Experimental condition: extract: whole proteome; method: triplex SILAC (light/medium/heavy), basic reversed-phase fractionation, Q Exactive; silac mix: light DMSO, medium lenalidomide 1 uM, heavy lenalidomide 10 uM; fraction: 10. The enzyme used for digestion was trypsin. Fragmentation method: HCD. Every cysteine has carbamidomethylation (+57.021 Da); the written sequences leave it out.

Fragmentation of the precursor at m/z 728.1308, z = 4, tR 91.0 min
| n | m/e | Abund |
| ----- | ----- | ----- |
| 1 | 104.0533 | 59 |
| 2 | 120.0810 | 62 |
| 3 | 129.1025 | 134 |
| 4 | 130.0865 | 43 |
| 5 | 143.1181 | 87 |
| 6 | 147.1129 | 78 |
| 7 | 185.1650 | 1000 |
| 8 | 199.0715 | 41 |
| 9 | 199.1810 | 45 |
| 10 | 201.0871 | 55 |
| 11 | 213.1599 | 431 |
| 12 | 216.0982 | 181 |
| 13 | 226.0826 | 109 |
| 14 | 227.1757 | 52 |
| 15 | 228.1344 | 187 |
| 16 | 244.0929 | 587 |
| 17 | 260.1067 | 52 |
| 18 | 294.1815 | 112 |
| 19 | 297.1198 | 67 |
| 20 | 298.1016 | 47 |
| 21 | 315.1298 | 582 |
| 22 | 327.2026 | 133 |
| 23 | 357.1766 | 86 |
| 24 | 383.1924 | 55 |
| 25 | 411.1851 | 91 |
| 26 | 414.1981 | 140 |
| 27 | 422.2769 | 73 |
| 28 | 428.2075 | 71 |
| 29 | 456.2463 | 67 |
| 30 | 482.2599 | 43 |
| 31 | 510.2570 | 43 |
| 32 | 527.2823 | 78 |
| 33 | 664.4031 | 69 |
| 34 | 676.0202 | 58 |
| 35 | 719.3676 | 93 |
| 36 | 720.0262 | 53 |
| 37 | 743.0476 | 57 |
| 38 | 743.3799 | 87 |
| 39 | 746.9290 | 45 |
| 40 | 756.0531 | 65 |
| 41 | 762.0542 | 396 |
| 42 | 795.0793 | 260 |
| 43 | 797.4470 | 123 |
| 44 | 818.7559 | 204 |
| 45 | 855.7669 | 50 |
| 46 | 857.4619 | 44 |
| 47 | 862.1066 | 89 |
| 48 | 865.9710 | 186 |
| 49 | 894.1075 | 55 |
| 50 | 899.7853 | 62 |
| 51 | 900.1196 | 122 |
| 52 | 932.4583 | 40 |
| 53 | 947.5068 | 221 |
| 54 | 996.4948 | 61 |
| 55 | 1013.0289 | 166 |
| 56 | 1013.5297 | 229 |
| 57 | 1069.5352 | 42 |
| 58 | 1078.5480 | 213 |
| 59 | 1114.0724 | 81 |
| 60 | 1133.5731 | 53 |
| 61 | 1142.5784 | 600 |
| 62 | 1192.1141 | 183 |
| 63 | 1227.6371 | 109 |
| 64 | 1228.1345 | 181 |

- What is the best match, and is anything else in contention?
  VLNEAVGAMMYHTITLTREDLEKFK [confident]

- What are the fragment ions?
  104.0533 (immonium M); 120.0810 (immonium F); 129.1025 (y1-H2O); 130.0865 (y1-NH3); 147.1129 (y1); 185.1650 (a2); 201.0871 (internal EA); 213.1599 (b2); 216.0982 (internal NE-CO); 226.0826 (internal NE-H2O); 228.1344 (internal LN); 244.0929 (internal NE); 260.1067 (internal GAM); 294.1815 (y2); 297.1198 (internal NEA-H2O); 315.1298 (internal NEA); 327.2026 (b3); 357.1766 (internal LNE); 414.1981 (internal NEAV); 422.2769 (y3); 456.2463 (b4); 510.2570 (b5-NH3); 527.2823 (b5); 664.4031 (y5); 719.3676 (y17+++); 743.0476 (y18+++); 743.3799 (y18+++ isotope); 746.9290 (y12++); 762.0542 (y19+++); 795.0793 (y20+++); 797.4470 (y13++); 818.7559 (y21+++); 857.4619 (y14-NH3++); 865.9710 (y14++); 899.7853 (y23+++); 900.1196 (y23+++ isotope); 947.5068 (y15++); 1013.0289 (y16++); 1013.5297 (y16++ isotope); 1069.5352 (y17-H2O++); 1078.5480 (y17++); 1114.0724 (y18++); 1133.5731 (y19-H2O++); 1142.5784 (y19++); 1192.1141 (y20++); 1227.6371 (y21++); 1228.1345 (y21++ isotope)

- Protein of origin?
  C-terminal-binding protein 2 (CTBP2, P56545), residues 72 to 96.

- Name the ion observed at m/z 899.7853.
  m/z 899.7853 is assigned as y23+++, that is, the last 23 residues (NEAVGAMMYHTITLTREDLEKFK), charge 3+.